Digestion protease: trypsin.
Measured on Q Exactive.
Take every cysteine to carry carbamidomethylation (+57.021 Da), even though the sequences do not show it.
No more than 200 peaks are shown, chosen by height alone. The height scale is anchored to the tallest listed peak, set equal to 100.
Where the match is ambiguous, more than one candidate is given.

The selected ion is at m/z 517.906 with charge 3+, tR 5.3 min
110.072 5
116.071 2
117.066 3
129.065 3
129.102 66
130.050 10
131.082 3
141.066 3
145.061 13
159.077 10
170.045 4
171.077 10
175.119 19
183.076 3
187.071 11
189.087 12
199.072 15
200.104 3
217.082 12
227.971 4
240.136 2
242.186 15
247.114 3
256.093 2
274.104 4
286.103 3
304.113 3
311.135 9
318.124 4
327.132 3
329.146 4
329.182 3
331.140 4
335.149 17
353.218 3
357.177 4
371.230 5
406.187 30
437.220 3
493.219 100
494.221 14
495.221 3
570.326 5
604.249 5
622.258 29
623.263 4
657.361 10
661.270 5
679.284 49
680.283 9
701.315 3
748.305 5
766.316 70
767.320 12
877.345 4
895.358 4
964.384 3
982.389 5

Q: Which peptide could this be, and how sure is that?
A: LKEAQSESGESACR
Reliability: confident, 98%

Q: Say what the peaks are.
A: 117.07 internal SG-CO; 131.08 internal SA-CO; 141.07 internal SA-H2O; 145.06 internal SG; 159.08 internal SA; 175.12 y1; 187.07 internal GE; 189.09 internal SE-CO; 199.07 internal SE-H2O; 200.10 internal AQ; 217.08 internal SE; 242.19 b2; 247.11 y4++; 256.09 internal ESG-H2O; 274.10 internal ESG; 286.10 internal SES-H2O; 304.11 internal SES; 311.14 internal EAQ-H2O; 318.12 y2-NH3; 329.15 internal EAQ; 329.18 b6++; 331.14 y6-H2O++; 335.15 y2; 353.22 b3-H2O; 371.23 b3; 406.19 y3; 437.22 b8++; 493.22 y4; 494.22 y4 13C; 495.22 y4 13C2; 570.33 b5; 604.25 y5-H2O; 622.26 y5; 623.26 y5 13C; 657.36 b6; 661.27 y6-H2O; 679.28 y6; 680.28 y6 13C; 748.31 y7-H2O; 766.32 y7; 767.32 y7 13C; 877.35 y8-H2O; 895.36 y8; 964.38 y9-H2O; 982.39 y9

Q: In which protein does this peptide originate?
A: Phosphoenolpyruvate carboxylase (ppc, Q1D3N4), residues 459 to 472.

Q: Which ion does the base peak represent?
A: The m/z 493.219 peak is y4, meaning the last 4 residues (SACR), charge 1+.

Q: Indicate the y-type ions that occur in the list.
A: y1, y2, y3, y4, y5, y6, y7, y8 and y9.